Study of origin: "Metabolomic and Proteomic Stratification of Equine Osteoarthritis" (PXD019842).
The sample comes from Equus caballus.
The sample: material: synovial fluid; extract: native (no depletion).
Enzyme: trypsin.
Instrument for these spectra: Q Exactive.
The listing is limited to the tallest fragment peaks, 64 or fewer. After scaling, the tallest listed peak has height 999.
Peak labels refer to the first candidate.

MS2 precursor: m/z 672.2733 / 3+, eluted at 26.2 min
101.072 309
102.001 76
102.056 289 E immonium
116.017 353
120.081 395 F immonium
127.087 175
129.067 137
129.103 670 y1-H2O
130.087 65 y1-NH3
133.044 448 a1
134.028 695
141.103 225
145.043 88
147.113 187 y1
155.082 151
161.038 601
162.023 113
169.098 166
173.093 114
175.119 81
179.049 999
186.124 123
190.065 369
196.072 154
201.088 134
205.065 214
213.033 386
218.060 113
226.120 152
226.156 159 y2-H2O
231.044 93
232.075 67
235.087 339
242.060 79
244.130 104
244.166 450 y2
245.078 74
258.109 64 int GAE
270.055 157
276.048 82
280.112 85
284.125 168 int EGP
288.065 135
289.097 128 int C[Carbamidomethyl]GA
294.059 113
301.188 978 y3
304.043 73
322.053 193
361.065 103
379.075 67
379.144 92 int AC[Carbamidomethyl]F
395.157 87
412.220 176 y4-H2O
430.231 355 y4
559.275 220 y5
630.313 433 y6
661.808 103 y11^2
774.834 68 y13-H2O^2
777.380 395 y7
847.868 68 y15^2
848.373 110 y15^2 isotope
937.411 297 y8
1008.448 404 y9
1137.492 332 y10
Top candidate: C[Carbamidomethyl]C[Carbamidomethyl]GAEDK[Carbamidomethyl]EAC[Carbamidomethyl]FAEEGPK
Assignment confidence: uncertain
Other contenders: [Carbamidomethyl]-C[Carbamidomethyl]C[Carbamidomethyl]GAEDKEAC[Carbamidomethyl]FAEEGPK, outside chance; C[Carbamidomethyl]C[Carbamidomethyl]GAE[Carbamidomethyl]DKEAC[Carbamidomethyl]FAEEGPK, outside chance; C[Carbamidomethyl]C[Carbamidomethyl]GAED[Carbamidomethyl]KEAC[Carbamidomethyl]FAEEGPK, outside chance
Localization is not certain.
From protein: Albumin (ALB, A0A3Q2I2E9)
Position in protein: 618-634
Taxon: Equus caballus